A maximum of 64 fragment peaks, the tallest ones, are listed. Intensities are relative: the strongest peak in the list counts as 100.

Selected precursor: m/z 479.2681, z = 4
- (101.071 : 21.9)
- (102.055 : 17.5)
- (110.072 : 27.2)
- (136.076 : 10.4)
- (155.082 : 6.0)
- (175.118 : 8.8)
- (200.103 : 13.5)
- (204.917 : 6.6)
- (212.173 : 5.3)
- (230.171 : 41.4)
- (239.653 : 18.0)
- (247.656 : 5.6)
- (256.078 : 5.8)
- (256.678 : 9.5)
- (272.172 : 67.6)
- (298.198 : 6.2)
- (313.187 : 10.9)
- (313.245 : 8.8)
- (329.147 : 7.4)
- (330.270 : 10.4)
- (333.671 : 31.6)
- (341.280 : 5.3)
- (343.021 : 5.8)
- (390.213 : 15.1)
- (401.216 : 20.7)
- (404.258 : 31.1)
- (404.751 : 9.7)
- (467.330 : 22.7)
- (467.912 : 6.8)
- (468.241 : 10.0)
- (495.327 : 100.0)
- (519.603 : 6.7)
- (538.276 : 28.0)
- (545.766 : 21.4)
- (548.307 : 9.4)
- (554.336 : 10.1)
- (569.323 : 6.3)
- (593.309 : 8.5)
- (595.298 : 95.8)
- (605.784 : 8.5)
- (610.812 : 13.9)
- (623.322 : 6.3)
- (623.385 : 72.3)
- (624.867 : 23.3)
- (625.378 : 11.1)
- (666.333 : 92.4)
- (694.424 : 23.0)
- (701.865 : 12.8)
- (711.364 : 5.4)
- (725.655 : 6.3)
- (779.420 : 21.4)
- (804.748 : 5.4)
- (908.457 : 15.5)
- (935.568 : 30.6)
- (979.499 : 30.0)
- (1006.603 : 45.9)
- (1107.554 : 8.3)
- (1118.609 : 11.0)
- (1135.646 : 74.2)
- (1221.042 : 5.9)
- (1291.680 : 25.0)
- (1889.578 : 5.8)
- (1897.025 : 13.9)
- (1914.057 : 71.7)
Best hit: K[+229.1629]HQALQAEIAGHEPR (95%)
Elemental formula: C80[13C]4H137N26[15N]O24
Explained intensity: 85%
Backbone bonds with an ion: 14 of 14
Source protein: Spectrin alpha chain, non-erythrocytic 1 (Sptan1, P16546)
Location: 825-839
Protein's organism: Mus musculus
Order not fixed by the main ion series: none
Peak assignments:
175.118 y1
272.172 y2
401.216 y3
538.276 y4
595.298 y5
666.333 y6
333.671 y6^2
779.420 y7
390.213 y7^2
908.457 y8
979.499 y9
1107.554 y10
1291.680 y12
519.603 y14^3
495.327 b2
623.385 b3
694.424 b4
404.258 b5^2
935.568 b6
1006.603 b7
1135.646 b8
624.867 b9^2
548.307 b13^3
545.766 y10-NH3^2
701.865 y13-NH3^2
239.653 b2-NH3^2
1118.609 b8-NH3
330.270 a1
467.330 a2
1914.057 precursor
200.103 internal QA
313.187 internal QAL
329.147 internal QAE
101.071 Q immonium
102.055 E immonium
110.072 H immonium
230.171 cleaved tag

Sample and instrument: The sample analysed here came from Mus musculus. Experimental condition: material: brain myelin; mixed conditions: wild type and FA2H knockout at 6, 13 and 17 months. Cleavage enzyme: trypsin. Instrument = LTQ Orbitrap Velos. Where isotope peaks gave a fragment's charge, it was converted to its singly charged m/z.